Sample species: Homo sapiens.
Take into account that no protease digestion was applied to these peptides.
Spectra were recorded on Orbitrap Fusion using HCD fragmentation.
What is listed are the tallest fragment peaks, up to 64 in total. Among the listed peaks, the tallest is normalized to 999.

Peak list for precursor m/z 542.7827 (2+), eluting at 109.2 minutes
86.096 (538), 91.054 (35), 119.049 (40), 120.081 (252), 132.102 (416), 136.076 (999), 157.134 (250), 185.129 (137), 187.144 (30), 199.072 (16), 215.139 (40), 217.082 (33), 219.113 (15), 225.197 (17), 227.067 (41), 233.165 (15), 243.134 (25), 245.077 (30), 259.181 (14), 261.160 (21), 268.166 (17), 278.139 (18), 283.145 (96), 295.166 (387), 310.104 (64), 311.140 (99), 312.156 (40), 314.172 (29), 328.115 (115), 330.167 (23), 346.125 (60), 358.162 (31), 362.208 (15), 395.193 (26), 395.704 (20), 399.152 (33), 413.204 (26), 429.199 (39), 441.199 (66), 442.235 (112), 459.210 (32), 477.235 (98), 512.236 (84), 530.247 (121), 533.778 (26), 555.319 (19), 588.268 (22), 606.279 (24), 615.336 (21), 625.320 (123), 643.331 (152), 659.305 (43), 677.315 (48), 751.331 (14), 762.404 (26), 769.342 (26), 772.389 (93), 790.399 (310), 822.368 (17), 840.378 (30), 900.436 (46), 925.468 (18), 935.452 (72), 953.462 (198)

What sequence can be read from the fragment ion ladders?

Precursor neutral mass is 1083.551 Da (m/z 542.7827, charge state 2+).

y series from the C-terminal end, starting value H2O + H+ (19.018):
y1 132.102: +113.084 = L/I
y2 295.166: +163.064 = Y
y3 442.235: +147.069 = F
y4 555.319: +113.084 = L/I
y ion 900.436: +345.117 = a gap, not read here
MH+ minus the last y ion: 184.12 = perhaps A + L/I (order unknown)

Reading from the N-terminal end, the b series starts at a proton (1.007):
b2 185.129: +184.122 = perhaps A + L/I (order unknown)
b3 314.172: +129.043 = E
b4 429.199: +115.027 = D
b5 530.247: +101.048 = T
b6 643.331: +113.084 = L/I
b7 790.399: +147.068 = F
b8 953.462: +163.063 = Y
Gap between the last b ion and the whole peptide (MH+, less water): 113.09 = L/I

From these steps alone: <184.122>EDTLFYL. Any L could be I.

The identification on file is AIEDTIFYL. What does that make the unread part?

184.122: AI, 184.121 by calculation
Total: 1083.549 Da calculated, 1083.551 Da from the precursor.

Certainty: 99%
Peak identities:
86.096: imm(L/I)
120.081: imm(F)
132.102: y(1)
136.076: imm(Y)
157.134: a(2)
185.129: b(2)
187.144: int TI-CO
199.072: int DT-H2O
215.139: int TI
217.082: int DT
227.067: int ED-H2O
233.165: int IF-CO
243.134: int IE
245.077: int ED
261.160: int IF
283.145: int FY-CO
295.166: y(2)
311.140: int FY
312.156: int DTI-H2O
314.172: b(3)
328.115: int EDT-H2O
330.167: int DTI
346.125: int EDT
358.162: int IED
362.208: int TIF
429.199: b(4)
442.235: y(3)
459.210: int IEDT
477.235: int DTIF
512.236: b(5)-H2O
530.247: b(5)
533.778: precursor-H2O 2+
555.319: y(4)
615.336: a(6)
625.320: b(6)-H2O
643.331: b(6)
762.404: a(7)
772.389: b(7)-H2O
790.399: b(7)
900.436: y(7)
925.468: a(8)
935.452: b(8)-H2O
953.462: b(8)